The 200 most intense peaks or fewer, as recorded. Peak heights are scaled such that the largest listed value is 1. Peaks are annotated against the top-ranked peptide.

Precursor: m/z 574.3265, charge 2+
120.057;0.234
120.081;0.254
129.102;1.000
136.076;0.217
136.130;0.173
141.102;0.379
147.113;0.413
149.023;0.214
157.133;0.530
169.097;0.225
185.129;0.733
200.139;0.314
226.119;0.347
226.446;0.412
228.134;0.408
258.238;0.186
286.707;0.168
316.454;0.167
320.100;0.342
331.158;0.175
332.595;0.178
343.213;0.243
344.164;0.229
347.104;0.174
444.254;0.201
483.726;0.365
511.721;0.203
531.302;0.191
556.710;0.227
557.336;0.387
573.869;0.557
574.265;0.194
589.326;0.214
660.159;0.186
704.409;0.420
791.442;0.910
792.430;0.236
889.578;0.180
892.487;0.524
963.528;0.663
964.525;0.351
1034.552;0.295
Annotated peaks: 343.213 is y3+, 557.336 is y5+, 791.442 is y7+, 892.487 is y8+, 963.528 is y9+, 1034.552 is y10+, 185.129 is b2+, 444.254 is b5+, 704.409 is b7+, 157.133 is a2+, 120.081 is imm. F, 964.525 is y9+ M+1
Sequences that fit:
  IAATSFITPAR [99%]
Formula: C52H86N14O15 | Monoisotopic mass: 1146.6397 Da | Precursor error: -1.1 ppm | Precursor neutral mass: 1146.638 Da | Residues the ladder does not order: P9-R11

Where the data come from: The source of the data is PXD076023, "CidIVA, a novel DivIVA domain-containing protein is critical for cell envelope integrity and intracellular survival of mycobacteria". Experimental condition: organism: Mycobacterium smegmatis; material: cell lysate immunoprecipitate; treatment: anti-FLAG pull-down; time: 12 h growth. Cleaved with trypsin. Which instrument and fragmentation? orbitrap and HCD.